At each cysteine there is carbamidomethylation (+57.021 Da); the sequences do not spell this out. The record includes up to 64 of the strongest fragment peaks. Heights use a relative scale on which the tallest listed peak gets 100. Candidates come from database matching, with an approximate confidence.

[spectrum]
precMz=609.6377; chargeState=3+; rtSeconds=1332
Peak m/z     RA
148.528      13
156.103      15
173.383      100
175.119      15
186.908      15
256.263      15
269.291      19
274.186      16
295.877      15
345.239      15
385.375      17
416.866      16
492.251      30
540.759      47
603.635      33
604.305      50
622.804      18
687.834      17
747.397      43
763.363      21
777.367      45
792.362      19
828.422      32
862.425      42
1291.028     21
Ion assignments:
| m/z | ion |
|---|---|
| 540.759 | b10++ |
| 777.367 | b15++ |
| 747.397 | y7 |
| 862.425 | y8 |
| 603.635 | p-H2O+++ |
| 828.422 | b8 |
| 274.186 | y2 |
| 175.119 | y1 |
Possible peptides:
* RALEEAASHN[Deamidated]SSIGEVR (prob. 90%)
Modifications: deamidation on N10
Calculated mass: 1825.8919 Da
Matched intensity: 40%
Backbone bonds with an ion: 5 of 16

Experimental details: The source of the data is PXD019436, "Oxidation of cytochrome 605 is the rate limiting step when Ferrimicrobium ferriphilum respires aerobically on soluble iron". The sample analysed here came from Ferrimicrobium acidiphilum DSM 19497. Experimental condition: strain: DSM 19497; material: cells. Proteins were proteolysed with trypsin. Data were collected with HCD fragmentation on Orbitrap Fusion.